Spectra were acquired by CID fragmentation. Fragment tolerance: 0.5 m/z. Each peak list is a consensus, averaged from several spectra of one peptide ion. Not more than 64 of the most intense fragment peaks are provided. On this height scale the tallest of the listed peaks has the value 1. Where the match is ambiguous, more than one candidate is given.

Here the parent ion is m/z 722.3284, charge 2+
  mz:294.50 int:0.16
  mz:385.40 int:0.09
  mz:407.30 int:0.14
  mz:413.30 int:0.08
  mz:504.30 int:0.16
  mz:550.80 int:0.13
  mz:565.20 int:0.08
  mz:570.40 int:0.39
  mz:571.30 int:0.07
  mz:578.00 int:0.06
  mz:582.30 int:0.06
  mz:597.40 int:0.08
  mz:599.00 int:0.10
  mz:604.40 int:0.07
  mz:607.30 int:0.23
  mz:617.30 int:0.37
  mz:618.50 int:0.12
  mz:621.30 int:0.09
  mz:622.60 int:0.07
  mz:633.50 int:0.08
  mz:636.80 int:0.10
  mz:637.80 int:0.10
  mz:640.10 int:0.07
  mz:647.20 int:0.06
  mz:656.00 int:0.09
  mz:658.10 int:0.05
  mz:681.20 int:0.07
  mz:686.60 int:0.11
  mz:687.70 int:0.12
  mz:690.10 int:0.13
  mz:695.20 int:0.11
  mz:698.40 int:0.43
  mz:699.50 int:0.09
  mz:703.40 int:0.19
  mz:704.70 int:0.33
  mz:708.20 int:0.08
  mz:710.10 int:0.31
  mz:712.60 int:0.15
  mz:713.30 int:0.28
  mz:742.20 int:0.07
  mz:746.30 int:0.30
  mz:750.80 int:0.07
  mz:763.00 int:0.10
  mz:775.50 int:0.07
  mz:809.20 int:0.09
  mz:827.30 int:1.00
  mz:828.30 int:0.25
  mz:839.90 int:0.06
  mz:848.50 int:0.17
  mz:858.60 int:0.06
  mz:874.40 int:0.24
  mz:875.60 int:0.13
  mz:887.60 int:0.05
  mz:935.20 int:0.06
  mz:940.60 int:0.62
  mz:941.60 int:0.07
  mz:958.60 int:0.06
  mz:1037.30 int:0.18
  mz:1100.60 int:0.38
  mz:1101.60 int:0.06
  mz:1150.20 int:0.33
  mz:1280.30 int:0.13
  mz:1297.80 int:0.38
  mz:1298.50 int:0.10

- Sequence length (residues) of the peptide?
  11 residues.

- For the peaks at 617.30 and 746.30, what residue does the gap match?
  The difference is 129.00, which corresponds to glutamate (E), residue mass 129.04.

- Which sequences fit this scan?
  #1 DDLC(cam)IEQYLM(ox)K (0.99)

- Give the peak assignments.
  827.30 [y6], 940.60 [y7], 698.40 [y5], 570.40 [y4], 1100.60 [y8], 1297.80 [b10], 617.30 [b5], 746.30 [b6], 713.30 [parent-H2O++], 828.30 [y6 M+1], 874.40 [b7], 607.30 [y9++], 1037.30 [b8], 504.30 [b4], 407.30 [y3], 875.60 [b7 M+1], 550.80 [y8++], 699.50 [y5 M+1], 656.00 [y10-H2O++], 571.30 [y4 M+1], 941.60 [y7 M+1], 1101.60 [y8 M+1]

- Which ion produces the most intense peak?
  For m/z 827.30, the assignment is y6: the last 6 residues (EQYLMK), charge 1+.

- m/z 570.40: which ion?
  m/z 570.40, ion y4, the last 4 residues (YLMK), charge 1+.